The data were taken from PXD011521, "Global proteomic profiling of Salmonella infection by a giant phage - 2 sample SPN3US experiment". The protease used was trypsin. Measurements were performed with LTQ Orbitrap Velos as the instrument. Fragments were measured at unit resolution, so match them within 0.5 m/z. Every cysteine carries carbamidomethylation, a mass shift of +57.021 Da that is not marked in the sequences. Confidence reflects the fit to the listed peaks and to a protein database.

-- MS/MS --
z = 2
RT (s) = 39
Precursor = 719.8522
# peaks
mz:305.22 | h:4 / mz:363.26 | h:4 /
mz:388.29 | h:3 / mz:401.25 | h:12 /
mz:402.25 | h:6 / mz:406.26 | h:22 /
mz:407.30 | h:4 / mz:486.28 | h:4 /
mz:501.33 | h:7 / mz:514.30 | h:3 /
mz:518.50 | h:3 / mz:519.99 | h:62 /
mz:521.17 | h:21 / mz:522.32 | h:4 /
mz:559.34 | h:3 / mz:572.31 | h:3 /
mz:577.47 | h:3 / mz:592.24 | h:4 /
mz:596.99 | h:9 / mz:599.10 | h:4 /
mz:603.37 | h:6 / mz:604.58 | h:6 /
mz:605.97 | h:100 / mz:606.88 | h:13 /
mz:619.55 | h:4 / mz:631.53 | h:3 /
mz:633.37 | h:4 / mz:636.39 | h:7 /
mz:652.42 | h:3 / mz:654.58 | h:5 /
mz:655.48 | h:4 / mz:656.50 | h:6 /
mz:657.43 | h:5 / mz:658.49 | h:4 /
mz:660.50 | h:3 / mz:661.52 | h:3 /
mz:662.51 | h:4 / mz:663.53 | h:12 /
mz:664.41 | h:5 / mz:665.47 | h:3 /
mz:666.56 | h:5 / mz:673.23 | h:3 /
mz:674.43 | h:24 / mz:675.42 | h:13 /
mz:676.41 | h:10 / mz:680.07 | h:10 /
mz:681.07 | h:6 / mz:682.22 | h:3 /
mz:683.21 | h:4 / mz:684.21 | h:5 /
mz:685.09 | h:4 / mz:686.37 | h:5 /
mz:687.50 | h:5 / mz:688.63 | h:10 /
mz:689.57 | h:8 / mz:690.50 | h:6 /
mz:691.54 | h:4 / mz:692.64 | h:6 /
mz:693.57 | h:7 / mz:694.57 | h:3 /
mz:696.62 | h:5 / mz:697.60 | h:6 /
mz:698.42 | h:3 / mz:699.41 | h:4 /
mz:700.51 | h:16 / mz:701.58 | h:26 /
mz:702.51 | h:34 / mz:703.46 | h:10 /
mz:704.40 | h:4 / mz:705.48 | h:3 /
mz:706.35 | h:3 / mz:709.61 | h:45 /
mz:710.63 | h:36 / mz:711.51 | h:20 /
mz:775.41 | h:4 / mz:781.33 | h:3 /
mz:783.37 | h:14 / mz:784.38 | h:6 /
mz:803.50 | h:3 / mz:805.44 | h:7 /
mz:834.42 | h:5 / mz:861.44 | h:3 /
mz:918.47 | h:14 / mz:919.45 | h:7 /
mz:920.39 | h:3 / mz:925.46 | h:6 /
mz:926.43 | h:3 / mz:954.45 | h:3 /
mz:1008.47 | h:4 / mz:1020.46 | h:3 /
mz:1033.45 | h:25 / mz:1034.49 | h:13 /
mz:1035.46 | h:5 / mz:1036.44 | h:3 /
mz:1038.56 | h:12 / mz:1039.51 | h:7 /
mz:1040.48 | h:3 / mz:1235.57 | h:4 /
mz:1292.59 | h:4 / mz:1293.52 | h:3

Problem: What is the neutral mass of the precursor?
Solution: Take the m/z, subtract 1.00728, multiply what remains by 2, and you get 1437.690 Da.

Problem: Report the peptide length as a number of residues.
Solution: Peptide length = 13 residues.

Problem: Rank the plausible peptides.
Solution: IDGDLK[Methyl]FDDTTGK
Match probability: 0.90

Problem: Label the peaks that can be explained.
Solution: [(305.22, "y3 +TGK"), (406.26, "y4 +T"), (636.39, "y6 +DD"), (783.37, "y7 +F"), (925.46, "y8 +K[Methyl]"), (1038.56, "y9 +L"), (519.99, "y9^2"), (605.97, "y11^2 +GD"), (663.53, "y12^2 +D"), (401.25, "b4"), (514.30, "b5 +L"), (656.50, "b6 +K[Methyl]"), (803.50, "b7 +F"), (918.47, "b8 +D"), (1033.45, "b9 +D"), (1235.57, "b11 +TT"), (1292.59, "b12 +G"), (596.99, "y11-H2O^2"), (486.28, "a5"), (775.41, "a7"), (407.30, "y4 iso1"), (784.38, "y7 iso1"), (919.45, "b8 iso1"), (926.43, "y8 iso1"), (1034.49, "b9 iso1"), (1039.51, "y9 iso1"), (1293.52, "b12 iso1")]